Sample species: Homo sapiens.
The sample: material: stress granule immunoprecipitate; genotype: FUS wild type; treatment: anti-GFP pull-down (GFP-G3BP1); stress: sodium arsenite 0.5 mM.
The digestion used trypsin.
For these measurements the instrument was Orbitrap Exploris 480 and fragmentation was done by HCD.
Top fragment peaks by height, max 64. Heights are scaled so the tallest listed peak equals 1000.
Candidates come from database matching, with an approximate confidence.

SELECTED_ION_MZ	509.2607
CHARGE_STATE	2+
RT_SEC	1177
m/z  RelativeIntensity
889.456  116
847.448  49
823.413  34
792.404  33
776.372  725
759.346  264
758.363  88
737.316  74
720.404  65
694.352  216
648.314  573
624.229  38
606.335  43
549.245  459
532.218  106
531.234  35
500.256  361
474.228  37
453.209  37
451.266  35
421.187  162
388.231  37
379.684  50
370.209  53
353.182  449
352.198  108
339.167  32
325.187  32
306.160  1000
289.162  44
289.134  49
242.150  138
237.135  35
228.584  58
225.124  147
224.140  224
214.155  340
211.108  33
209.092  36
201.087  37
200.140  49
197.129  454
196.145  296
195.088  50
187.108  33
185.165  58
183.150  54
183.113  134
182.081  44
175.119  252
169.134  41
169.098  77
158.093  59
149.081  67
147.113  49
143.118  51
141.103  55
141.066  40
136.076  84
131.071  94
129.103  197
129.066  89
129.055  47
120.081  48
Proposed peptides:
1. QLQVQDMR [99%]
Modified residues: none
Elemental formula: C41H72N14O14S
Precursor mass error: -0.5 ppm
Matched intensity: 68%
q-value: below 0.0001
Protein match: Rootletin (CROCC, Q5TZA2)
Residues: 532-539
Organism: Homo sapiens
Order not fixed by the main ion series: none
What each peak is:
* 158.093 = y1-NH3
* 175.119 = y1
* 214.155 = a2
* 224.140 = b2-H2O
* 225.124 = b2-NH3
* 242.150 = b2
* 289.134 = y2-NH3
* 306.160 = y2
* 352.198 = b3-H2O
* 353.182 = b3-NH3
* 370.209 = b3
* 379.684 = y6-H2O++
* 421.187 = y3
* 451.266 = b4-H2O
* 500.256 = parent-H2O++
* 531.234 = y4-H2O
* 532.218 = y4-NH3
* 549.245 = y4
* 648.314 = y5
* 694.352 = b6-H2O
* 758.363 = y6-H2O
* 759.346 = y6-NH3
* 776.372 = y6
* 889.456 = y7